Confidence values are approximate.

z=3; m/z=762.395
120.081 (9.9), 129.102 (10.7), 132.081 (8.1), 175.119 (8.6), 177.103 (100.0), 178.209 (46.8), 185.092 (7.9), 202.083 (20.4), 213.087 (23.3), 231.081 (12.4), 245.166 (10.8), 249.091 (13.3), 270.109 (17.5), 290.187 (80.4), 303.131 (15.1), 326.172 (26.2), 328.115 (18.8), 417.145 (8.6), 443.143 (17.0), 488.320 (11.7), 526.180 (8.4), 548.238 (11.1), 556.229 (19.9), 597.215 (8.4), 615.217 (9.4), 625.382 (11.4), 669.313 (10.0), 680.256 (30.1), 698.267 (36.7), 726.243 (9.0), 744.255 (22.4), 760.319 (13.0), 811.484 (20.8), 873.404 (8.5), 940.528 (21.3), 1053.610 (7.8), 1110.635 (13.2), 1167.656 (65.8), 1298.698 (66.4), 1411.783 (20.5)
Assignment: no peptide assigned
Observed mass: 2284.163 Da

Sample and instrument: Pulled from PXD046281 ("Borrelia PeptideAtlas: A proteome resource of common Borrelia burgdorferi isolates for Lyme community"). Sample from Borreliella burgdorferi. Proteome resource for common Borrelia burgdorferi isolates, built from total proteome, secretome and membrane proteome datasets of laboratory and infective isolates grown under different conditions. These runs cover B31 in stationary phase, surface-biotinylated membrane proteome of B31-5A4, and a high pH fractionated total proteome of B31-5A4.